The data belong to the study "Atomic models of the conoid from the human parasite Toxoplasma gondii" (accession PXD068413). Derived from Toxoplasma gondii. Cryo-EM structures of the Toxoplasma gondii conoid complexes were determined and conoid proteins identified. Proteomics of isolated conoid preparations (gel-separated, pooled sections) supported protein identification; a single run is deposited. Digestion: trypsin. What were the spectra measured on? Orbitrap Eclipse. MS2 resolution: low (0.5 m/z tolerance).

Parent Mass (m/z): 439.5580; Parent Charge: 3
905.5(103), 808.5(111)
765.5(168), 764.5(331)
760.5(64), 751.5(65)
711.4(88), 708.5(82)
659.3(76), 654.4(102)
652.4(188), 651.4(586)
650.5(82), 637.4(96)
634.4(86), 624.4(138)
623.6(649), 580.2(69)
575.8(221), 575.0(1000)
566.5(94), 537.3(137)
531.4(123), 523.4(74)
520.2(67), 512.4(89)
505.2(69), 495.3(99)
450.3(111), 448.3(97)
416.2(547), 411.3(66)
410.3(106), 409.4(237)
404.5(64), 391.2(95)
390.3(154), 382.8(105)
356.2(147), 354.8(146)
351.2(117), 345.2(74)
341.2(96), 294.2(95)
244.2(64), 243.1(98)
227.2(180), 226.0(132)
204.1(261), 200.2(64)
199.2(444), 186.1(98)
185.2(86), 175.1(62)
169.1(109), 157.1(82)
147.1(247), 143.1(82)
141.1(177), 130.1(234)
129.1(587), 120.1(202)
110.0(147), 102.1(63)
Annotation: y1 +K 147.1 | y2 +G 204.1 | y3 +F 351.2 | y6 +SES 654.4 | y7 +P 751.5 | y8 +G 808.5 | y8 2+ 404.5 | y9 +P 905.5 | y10 2+ +R 531.4 | y10 3+ 354.8 | y11 2+ +S 575.0 | y12 2+ +P 623.6 | y12 3+ 416.2 | b2 +AP 169.1 | y1-H2O 129.1 | y2-H2O 186.1 | a2 141.1 | Imm-F 120.1
Rank 1: APSRPGPSESFGK, 99%
Modified residues: none
Chemical formula: C57H89N17O19
Error: +0.1 ppm
Explained intensity: 44%
Source protein: Uncharacterized protein (TGME49_245640, A0A125YPZ5)
Species: Toxoplasma gondii
Precursor neutral mass: 1315.652 Da
Order not shown by the fragments: S8-S10